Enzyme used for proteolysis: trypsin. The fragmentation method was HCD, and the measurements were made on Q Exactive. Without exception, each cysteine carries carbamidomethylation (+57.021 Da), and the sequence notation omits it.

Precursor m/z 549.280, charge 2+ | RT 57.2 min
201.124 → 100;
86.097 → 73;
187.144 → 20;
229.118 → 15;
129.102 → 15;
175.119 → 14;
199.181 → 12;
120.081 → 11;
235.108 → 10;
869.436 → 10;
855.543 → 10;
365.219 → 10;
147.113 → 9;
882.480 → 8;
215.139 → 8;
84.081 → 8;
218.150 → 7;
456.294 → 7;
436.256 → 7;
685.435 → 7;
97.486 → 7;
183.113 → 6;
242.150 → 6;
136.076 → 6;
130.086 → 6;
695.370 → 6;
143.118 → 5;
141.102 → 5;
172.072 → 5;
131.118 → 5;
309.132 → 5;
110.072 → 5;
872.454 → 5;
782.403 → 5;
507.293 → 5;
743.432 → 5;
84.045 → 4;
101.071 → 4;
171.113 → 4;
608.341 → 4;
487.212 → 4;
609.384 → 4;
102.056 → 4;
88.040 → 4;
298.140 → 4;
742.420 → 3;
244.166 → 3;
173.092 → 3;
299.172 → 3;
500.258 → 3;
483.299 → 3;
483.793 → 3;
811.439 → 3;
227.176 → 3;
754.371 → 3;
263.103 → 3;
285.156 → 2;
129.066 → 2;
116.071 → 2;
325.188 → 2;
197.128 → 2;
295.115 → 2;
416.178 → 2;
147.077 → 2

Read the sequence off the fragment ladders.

The precursor at m/z 549.280 with charge 2+ has a neutral mass of 1096.545 Da.

y ladder (C-terminus first), start = water + proton (19.018):
y1 147.113: +128.095 = K
y2 218.150: +71.037 = A
y3 365.219: +147.069 = F
y4 436.256: +71.037 = A
y5 507.293: +71.037 = A
y6 608.341: +101.048 = T
y7 695.370: +87.029 = S
y8 782.403: +87.033 = S
y9 869.436: +87.033 = S
Intact peptide (MH+) less the final y ion: 228.12 = a gap (could be D + L/I, or E + V, in either order)

Reading, N- to C-terminus: {228.12}SSSTAAFAK (unresolved stretches are given as masses).

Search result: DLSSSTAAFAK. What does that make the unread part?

Gap 228.12 -> DL (228.111)
Peptide mass: 1096.540 Da (calculated).

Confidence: 0.99
Interpreted peaks: 84.081 is immonium K-NH3; 86.097 is immonium L/I; 88.040 is a1; 120.081 is immonium F; 129.102 is y1-H2O; 130.086 is y1-NH3; 147.113 is y1; 173.092 is int(TA); 201.124 is a2; 218.150 is y2; 229.118 is b2; 298.140 is b3-H2O; 365.219 is y3; 436.256 is y4; 507.293 is y5; 608.341 is y6; 695.370 is y7; 782.403 is y8; 869.436 is y9